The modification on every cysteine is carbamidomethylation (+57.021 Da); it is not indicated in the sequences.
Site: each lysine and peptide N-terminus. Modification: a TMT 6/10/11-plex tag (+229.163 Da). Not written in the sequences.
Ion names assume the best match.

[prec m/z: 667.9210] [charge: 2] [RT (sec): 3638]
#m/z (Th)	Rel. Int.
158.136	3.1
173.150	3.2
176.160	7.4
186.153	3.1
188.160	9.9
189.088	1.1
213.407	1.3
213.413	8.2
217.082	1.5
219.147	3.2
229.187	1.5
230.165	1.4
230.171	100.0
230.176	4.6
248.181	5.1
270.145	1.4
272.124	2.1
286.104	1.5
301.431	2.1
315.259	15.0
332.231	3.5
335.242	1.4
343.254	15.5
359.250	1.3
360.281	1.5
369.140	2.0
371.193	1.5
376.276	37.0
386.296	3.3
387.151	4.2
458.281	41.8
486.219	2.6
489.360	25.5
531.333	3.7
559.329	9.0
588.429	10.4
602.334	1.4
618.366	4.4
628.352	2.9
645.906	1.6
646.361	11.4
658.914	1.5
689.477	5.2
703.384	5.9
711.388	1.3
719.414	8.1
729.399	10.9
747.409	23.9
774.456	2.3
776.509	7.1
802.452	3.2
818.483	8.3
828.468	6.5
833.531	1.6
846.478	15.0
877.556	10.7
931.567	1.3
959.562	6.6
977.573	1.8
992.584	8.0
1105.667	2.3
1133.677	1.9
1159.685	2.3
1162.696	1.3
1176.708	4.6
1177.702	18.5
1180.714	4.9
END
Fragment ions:
230.17: cleaved tag
458.28: b2
376.28: y1
489.36: y2
747.41: b5
343.25: b1
315.26: a1
846.48: b6
646.36: b4
729.40: b5-H2O
877.56: y6
588.43: y3
559.33: b3
818.48: a6
719.41: a5
992.58: y7
776.51: y5
959.56: b7
828.47: b6-H2O
689.48: y4
618.37: a4
531.33: a3
628.35: b4-H2O
217.08: int(DT)
658.91: p-H2O++
359.25: y1-NH3
931.57: a7
189.09: int(TS)
Best hit: LDTSTVLK (confidence 0.99)
Modifications: only the fixed ones
Molecular formula: C54[13C]8H109N11[15N]2O18
Monoisotopic mass: 1333.8223 Da
Share of listed intensity explained: 75%
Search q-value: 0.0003
Protein's organism: Mus musculus
Order not shown by the fragments: none

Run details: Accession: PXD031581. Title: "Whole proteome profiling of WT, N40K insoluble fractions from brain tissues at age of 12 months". Organism: Mus musculus. Recorded for this sample: run type: fraction series; material: hippocampus; time: 12 months of age; extract: RIPA-insoluble fraction (8 M urea, 2% SDS); tmt mix: wild type and N40K transgenic; fraction: 15. enzyme=trypsin. Setup: Q Exactive HF, HCD.